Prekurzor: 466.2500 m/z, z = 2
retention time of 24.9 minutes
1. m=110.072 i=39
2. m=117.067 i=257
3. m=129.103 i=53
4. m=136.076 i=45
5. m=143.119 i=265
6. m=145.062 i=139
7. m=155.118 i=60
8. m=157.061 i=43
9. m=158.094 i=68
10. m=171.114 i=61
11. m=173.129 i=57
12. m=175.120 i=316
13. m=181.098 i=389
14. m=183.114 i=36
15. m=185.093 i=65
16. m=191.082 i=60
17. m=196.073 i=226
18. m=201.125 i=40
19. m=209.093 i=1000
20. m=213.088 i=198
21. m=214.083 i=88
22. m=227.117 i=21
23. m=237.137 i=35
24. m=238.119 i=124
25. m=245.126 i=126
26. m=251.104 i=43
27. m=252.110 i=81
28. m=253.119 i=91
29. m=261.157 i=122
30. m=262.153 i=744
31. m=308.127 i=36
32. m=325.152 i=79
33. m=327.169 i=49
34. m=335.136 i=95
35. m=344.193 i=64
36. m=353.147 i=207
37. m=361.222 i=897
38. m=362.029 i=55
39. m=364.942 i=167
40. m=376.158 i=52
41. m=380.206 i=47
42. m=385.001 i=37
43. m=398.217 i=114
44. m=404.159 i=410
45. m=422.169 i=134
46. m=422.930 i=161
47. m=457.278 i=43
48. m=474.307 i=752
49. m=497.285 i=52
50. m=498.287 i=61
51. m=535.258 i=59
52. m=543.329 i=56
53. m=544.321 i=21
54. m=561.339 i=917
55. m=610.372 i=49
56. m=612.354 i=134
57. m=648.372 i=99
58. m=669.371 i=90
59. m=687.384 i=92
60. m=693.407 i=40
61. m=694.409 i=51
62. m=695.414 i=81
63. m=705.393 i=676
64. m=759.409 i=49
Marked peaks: 175.120 [y1 +R], 262.153 [y2 +S], 361.222 [y3 +V], 474.307 [y4 +L], 561.339 [y5 +S], 648.372 [y6 +S], 705.393 [y7 +G], 158.094 [y1-NH3], 245.126 [y2-NH3], 344.193 [y3-NH3], 457.278 [y4-NH3], 543.329 [y5-H2O], 687.384 [y7-H2O], 209.093 [b2-H2O], 353.147 [b4-H2O], 117.067 [internal GS-CO], 145.062 [internal GS], 173.129 [internal SL-CO], 183.114 [internal SL-H2O], 201.125 [internal SL]
Putative peptide: EPGSSLVSR (prob. 99%)
Chemical formula: C38H66N12O15
Matched intensity: 61%
Backbone bonds with an ion: 7 of 8
Neutral mass: 930.485 Da
Residues the ladder does not order: E1-P2

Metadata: Sample origin: Homo sapiens. Which fragmentation method? HCD.